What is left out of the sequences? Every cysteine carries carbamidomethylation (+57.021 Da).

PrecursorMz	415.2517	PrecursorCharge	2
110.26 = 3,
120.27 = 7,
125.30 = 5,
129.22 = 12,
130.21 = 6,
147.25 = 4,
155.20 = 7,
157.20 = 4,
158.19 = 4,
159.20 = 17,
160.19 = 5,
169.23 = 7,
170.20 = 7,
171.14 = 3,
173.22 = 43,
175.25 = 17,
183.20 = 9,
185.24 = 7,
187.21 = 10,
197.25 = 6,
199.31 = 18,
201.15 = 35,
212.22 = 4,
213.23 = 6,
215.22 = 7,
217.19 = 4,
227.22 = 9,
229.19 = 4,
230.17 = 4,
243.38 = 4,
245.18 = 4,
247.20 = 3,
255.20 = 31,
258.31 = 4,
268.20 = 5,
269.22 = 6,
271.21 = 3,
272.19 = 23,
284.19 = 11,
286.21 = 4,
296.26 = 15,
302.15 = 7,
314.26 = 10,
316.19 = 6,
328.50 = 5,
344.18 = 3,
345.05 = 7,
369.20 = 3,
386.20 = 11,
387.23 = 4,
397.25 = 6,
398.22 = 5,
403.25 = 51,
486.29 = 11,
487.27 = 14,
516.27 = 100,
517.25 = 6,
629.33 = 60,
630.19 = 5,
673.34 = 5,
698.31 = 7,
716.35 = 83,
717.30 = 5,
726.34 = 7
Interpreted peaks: 175.25 -> y1, 272.19 -> y2, 403.25 -> y3, 516.27 -> y4, 629.33 -> y5, 716.35 -> y6, 201.15 -> b2, 314.26 -> b3, 157.20 -> y1-18, 255.20 -> y2-17, 386.20 -> y3-17, 183.20 -> b2-18, 296.26 -> b3-18, 173.22 -> a2, 286.21 -> a3, 387.23 -> y3-17 isotope, 517.25 -> y4 isotope, 630.19 -> y5 isotope, 717.30 -> y6 isotope
Match: LSIIMPR
Assignment confidence: very high, 99%
PTMs: none | Elemental formula: C37H68N10O9S | Theoretical neutral mass: 828.4891 Da | Precursor mass error: -0.4 ppm | Cleavages seen: 6 of 6 | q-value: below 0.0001 | Protein's organism: Salmonella phage | Observed mass: 828.489 Da | Order taken from the database: none

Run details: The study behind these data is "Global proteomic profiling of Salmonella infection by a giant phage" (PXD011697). This one is from Salmonella phage SPN3US. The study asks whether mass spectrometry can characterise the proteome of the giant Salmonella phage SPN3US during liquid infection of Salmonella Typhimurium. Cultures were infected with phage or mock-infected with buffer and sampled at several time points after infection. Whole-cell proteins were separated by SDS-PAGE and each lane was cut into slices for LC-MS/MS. Recorded for this sample: material: cells; medium: M9CA medium with glucose. enzyme=trypsin. The mass spectrometer used for acquisition was Orbitrap Fusion Lumos. Fragments were measured at unit resolution, so match them within 0.5 m/z.